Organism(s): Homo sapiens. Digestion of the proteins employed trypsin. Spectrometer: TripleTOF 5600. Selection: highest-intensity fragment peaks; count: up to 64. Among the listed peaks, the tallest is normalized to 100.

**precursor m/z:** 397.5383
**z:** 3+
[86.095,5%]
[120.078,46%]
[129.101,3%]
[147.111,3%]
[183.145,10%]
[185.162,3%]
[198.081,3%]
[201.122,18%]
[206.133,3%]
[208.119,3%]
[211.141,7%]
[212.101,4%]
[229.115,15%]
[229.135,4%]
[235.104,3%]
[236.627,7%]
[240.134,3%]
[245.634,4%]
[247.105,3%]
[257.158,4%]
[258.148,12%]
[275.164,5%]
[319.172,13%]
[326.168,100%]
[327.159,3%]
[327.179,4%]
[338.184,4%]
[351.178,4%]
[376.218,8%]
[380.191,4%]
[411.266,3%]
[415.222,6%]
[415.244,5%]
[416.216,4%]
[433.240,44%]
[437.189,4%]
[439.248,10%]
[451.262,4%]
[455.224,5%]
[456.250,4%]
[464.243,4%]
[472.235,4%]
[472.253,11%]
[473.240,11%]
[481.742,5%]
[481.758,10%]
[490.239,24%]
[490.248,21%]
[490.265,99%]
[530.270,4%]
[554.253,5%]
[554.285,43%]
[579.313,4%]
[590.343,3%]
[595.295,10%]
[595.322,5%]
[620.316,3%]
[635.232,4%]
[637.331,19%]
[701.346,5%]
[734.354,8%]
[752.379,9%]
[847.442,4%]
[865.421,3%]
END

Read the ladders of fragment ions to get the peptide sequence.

Precursor m/z = 397.5383, charge = 3+, neutral mass = 1189.593 Da.

y series, C-terminal residue first, counted from water plus a proton (19.018):
y1 147.111: +128.093 = K
y3 376.218: +229.107 = a mass that would fit Q + T
y4 433.240: +57.022 = G
y5 490.265: +57.025 = G
y6 637.331: +147.066 = F
Remaining mass between the last y ion and MH+: 553.27 = a stretch that the mass alone does not identify

From a start of one proton (1.007), the b ions read from the N-terminal end:
b2 229.115: +228.108 = a mass that would fit D + L/I, or E + V, or M + P
b3 326.168: +97.053 = P
b4 439.248: +113.080 = L/I
b5 554.285: +115.037 = D
b6 701.346: +147.061 = F

What the steps support is <gap 228.108>PLDFGG<gap 229.107>K; they leave the rest open. Read L as L or I.

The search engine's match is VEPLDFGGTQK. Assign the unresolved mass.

The gap of 228.108 is VE, calculated 228.111.
The gap of 229.107 is TQ, calculated 229.106.
The peptide's calculated mass is 1189.598 Da.

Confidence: near certain
Identified fragments:
y1	147.111
y3	376.218
y4	433.240
y5	490.265
y5++	245.634
y6	637.331
y6++	319.172
y9++	481.758
b2	229.115
b3	326.168
b4	439.248
b5	554.285
b6	701.346
y1-H2O	129.101
y2-H2O	257.158
y2-NH3	258.148
y4-NH3	416.216
y4-H2O++	208.119
y5-H2O	472.253
y5-NH3	473.240
y5-H2O++	236.627
y6-NH3	620.316
y7-H2O	734.354
y8-H2O	847.442
a2	201.122
imm(L/I)	86.095
imm(F)	120.078